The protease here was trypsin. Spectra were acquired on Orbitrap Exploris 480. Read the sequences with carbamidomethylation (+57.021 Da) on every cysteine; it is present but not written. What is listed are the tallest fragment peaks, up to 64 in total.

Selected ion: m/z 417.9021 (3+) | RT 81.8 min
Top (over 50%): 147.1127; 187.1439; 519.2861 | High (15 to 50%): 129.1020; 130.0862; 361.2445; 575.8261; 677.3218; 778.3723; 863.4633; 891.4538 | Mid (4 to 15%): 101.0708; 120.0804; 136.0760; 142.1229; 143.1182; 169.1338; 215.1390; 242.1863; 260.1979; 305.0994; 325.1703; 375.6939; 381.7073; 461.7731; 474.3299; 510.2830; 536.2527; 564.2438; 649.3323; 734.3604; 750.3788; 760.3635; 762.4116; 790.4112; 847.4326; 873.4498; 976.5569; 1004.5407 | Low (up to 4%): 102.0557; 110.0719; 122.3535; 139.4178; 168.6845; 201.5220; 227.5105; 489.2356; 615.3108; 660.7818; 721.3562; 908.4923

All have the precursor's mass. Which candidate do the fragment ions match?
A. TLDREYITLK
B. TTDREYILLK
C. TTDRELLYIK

A

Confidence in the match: very strong, 99%
Matched peaks:
102.0557  Imm-E
129.1020  y1-H2O
130.0862  y1-NH3
136.0760  Imm-Y
147.1127  y1
187.1439  a2
215.1390  b2
242.1863  y2-H2O
260.1979  y2
361.2445  y3
461.7731  y7++
474.3299  y4
510.2830  y8-H2O++
519.2861  y8++
564.2438  internal DREY
575.8261  y9++
615.3108  b5
750.3788  a6
760.3635  b6-H2O
778.3723  b6
863.4633  a7
873.4498  b7-H2O
891.4538  b7